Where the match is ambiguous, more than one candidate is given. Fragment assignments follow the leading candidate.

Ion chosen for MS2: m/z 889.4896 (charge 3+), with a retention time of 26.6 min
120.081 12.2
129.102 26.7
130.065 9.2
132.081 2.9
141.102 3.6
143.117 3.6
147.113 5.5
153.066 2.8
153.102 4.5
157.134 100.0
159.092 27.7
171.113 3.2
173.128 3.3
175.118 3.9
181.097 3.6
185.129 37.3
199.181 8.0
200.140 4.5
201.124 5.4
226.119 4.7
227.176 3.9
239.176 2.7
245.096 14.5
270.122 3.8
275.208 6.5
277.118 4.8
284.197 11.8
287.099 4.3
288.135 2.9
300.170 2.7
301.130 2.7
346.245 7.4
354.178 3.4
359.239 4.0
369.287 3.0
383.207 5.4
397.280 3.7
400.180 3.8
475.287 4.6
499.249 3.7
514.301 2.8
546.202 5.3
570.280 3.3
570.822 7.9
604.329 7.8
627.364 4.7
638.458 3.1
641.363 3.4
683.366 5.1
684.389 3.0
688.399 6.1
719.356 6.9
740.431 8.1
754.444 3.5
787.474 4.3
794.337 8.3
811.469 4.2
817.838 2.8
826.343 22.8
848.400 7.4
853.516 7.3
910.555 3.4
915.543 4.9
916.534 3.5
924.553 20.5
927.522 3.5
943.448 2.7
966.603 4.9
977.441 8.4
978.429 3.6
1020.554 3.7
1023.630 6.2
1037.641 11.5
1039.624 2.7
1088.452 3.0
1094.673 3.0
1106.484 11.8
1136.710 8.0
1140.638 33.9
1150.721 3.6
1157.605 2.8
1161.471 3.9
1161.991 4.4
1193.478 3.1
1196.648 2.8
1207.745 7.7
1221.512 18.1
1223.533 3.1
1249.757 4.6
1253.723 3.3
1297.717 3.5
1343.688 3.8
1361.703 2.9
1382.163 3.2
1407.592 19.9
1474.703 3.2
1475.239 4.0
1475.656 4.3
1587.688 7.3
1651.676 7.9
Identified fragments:
1140.638 y10+
120.081 immonium F
570.822 y10++
688.399 y6+
201.124 b2+
627.364 y11++
787.474 y7+
359.239 y3+
175.118 y1+
1253.723 y11+
173.128 a2+
Putative peptide: SIIM(+15.99)YLTSLFEVLPQQVTIDAIR
Certainty: 0.90
Next best: none found
Formula: C122H200N28O36S; Monoisotopic mass: 2665.4401 Da; Error: +2.6 ppm; Explained intensity: 12%; Bond coverage: 7 of 22; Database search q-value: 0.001; Measured neutral mass: 2665.447 Da
Likely co-fragmented peptide: AIVDGNLKLILGLIWTLILHYSISM(+15.99)PM(+15.99)WDEEEDEEAKK (5+, m/z 889.86): y1+ 147.113, b2+ 185.129, y2+ 275.208, b3+ 284.197, y3+ 346.245, y4+ 475.287, y5+ 604.329, y6+ 719.356, b8+ 811.469, y7+ 848.400, b9+ 924.553, y8+ 977.441, b10+ 1037.641, y9+ 1106.484, b11+ 1150.721, b12+ 1207.745, y10+ 1221.512, y11+ 1407.592, y13+ 1651.676

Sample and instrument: Digestion protease: trypsin. The fragmentation method was HCD.